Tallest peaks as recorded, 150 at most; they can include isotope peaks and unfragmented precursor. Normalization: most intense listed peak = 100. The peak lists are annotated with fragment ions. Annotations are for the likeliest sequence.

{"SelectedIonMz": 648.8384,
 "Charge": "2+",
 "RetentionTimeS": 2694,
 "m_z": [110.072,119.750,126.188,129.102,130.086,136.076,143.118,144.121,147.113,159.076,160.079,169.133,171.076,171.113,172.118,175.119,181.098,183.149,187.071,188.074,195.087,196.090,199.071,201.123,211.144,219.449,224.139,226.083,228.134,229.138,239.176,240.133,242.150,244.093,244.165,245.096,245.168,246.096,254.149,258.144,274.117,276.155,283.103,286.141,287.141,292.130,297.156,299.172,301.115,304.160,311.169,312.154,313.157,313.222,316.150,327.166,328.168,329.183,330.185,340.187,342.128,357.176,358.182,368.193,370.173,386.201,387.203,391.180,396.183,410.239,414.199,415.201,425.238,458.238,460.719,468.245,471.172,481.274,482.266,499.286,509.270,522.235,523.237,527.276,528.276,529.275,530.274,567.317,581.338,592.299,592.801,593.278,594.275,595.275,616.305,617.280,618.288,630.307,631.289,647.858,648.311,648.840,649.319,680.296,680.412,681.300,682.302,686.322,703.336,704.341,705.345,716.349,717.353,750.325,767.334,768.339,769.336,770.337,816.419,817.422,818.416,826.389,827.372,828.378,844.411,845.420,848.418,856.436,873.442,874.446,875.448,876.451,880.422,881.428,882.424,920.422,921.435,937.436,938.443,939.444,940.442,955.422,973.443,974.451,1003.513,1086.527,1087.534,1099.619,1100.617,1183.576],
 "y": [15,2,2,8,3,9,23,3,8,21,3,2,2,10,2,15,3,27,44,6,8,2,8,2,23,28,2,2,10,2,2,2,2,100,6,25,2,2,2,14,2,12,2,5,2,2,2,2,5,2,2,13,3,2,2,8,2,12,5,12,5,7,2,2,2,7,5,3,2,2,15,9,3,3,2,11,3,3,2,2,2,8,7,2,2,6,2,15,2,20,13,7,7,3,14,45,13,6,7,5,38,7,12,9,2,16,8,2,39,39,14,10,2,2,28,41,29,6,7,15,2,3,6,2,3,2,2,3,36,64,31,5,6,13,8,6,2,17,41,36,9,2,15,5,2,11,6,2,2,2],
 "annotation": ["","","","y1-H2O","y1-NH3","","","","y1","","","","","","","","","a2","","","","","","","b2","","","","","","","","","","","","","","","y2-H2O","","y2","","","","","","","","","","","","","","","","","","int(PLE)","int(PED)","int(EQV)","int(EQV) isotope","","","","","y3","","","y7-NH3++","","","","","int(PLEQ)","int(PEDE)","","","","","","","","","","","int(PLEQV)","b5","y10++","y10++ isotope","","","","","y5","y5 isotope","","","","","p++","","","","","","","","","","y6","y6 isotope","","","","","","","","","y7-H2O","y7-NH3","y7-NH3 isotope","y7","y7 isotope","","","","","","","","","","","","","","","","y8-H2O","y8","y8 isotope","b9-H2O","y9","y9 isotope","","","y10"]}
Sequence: IPLEQVPEDEK
Conf.: almost certain, 99%
PTMs: none
Elemental formula: C57H93N13O21
Theoretical neutral mass: 1295.6609 Da
Error: +1.0 ppm
Intensity explained: 23%
Bond coverage: 9 of 10

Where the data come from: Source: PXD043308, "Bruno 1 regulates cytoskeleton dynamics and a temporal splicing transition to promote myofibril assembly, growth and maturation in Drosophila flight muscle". Sample organism: Drosophila melanogaster. The sample: material: flight muscle. Proteins were digested with trypsin. Instrument: Q Exactive HF, HCD.